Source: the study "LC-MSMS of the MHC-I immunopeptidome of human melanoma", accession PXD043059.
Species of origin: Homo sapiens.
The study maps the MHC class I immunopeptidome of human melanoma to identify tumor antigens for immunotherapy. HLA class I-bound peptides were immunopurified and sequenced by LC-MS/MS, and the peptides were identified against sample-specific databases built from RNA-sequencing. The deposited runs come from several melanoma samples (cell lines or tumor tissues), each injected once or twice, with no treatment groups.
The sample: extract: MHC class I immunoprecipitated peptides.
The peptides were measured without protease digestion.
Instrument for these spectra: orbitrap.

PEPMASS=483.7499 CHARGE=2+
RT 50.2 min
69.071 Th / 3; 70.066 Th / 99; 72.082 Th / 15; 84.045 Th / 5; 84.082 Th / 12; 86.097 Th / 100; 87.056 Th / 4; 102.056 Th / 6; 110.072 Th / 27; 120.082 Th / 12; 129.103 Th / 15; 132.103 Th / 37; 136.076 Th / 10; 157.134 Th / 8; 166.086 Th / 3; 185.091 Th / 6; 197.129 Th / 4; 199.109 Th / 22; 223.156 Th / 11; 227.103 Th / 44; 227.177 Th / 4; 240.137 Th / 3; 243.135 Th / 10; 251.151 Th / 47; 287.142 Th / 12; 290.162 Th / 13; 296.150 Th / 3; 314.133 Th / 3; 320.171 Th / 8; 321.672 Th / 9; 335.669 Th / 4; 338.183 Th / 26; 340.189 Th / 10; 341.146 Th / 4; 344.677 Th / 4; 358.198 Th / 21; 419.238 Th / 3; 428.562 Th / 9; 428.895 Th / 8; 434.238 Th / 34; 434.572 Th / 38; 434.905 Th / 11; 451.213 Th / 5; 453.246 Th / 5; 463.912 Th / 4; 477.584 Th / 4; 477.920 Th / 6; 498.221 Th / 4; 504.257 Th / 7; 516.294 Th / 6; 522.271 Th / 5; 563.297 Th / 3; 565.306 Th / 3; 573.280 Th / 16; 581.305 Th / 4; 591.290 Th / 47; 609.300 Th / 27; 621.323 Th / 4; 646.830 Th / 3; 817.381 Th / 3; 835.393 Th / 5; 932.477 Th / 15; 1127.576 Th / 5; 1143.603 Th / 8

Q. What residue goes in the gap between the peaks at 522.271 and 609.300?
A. Observed difference: 87.029. Matching residue: serine (S). Residue mass: 87.032.

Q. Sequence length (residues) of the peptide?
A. Peptide length = 9 residues.

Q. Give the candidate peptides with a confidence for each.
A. HLSPSSPEI (confidence 99%)

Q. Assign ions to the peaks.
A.
| m/z | ion |
|---|---|
| 70.066 | imm P |
| 84.045 | imm E-H2O |
| 86.097 | imm L/I |
| 102.056 | imm E |
| 110.072 | imm H |
| 132.103 | y1+ |
| 185.091 | internal SP |
| 199.109 | internal PE-CO |
| 223.156 | a2+ |
| 227.103 | internal PE |
| 243.135 | y2-H2O+ |
| 251.151 | b2+ |
| 296.150 | b6-H2O++ |
| 314.133 | internal SPE |
| 320.171 | b3-H2O+ |
| 338.183 | b3+ |
| 340.189 | y3-H2O+ |
| 344.677 | b7-H2O++ |
| 358.198 | y3+ |
| 498.221 | internal PSSPE |
| 504.257 | b5-H2O+ |
| 522.271 | b5+ |
| 581.305 | a6+ |
| 591.290 | b6-H2O+ |
| 609.300 | b6+ |
| 817.381 | b8-H2O+ |
| 835.393 | b8+ |

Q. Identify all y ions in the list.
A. y1 and y3.